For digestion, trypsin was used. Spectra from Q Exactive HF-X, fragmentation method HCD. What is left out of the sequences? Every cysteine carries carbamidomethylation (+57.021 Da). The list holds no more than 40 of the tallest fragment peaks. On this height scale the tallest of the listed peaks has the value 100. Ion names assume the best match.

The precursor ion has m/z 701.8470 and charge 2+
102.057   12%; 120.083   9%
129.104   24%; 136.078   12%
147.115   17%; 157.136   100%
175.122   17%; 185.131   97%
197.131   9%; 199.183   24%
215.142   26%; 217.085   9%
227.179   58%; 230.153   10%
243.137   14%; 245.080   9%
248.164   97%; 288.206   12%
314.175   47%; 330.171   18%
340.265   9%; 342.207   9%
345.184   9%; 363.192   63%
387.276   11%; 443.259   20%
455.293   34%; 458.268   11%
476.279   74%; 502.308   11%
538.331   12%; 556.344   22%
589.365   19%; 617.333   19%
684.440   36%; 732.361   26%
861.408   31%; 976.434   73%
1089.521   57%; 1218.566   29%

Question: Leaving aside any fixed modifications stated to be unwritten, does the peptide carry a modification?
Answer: No, there is none to report.

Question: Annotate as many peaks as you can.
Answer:
Imm-E	102.06
a2	157.14
y1	175.12
b2	185.13
int LE-CO	215.14
int DE-CO	217.09
int LE	243.14
int DE	245.08
y2	288.21
b3	314.18
y3	387.28
y4	502.31
y5	617.33
y6	732.36
y7	861.41
y8	976.43
y9	1089.52
y10	1218.57

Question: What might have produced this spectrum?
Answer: ALELDEDDDVLR
Certainty: 99%

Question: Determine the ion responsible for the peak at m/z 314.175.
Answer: It is b3 at m/z 314.175: the first 3 residues (ALE), charge 1+.

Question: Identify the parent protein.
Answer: GntR family transcriptional regulator (BTBSAS_10168, A0A1D2KX73, Brochothrix thermosphacta), residues 118 to 129.

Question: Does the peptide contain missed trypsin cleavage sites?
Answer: There are none.